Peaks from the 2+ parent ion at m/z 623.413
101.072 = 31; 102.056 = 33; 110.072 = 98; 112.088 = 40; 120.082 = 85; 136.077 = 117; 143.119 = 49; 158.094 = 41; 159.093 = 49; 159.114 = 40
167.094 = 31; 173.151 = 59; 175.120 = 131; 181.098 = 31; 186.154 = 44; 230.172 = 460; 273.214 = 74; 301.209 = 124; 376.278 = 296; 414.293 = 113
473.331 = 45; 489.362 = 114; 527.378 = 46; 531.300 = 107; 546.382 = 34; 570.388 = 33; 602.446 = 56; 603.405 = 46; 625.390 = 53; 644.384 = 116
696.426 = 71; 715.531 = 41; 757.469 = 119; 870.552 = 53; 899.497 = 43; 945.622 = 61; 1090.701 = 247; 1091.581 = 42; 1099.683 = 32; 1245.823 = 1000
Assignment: [TMT6plex]-ATELLIK[TMT6plex]
Confidence in the match: 0.99
Mods: a TMT 6/10/11-plex tag on the N-terminus and a TMT 6/10/11-plex tag on K7 | Calculated mass: 1244.8110 Da | Intensity explained: 62% | Bonds covered: 5 of 6 | Source protein: Type I restriction enzyme endonuclease subunit (H16_A0006, Q0KFR3) | Protein positions: 92-98 | Species: Cupriavidus necator
Explained peaks: {"parent": 1245.823, "whole tag": 230.172, "y1": 376.278, "b1": 301.209, "b5": 757.469, "b4": 644.384, "y2": 489.362, "b3": 531.300, "a1": 273.214, "y6": 945.622, "y3": 602.446, "b6": 870.552, "y4": 715.531, "immonium E": 102.056}

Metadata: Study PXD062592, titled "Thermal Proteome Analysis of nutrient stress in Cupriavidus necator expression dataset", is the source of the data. The biological material was derived from Cupriavidus necator H16. Recorded for this sample: strain: H16; material: cells. Digestion: trypsin. Instrument: Q Exactive. Charge deconvolution was applied to those fragments whose charge was readable.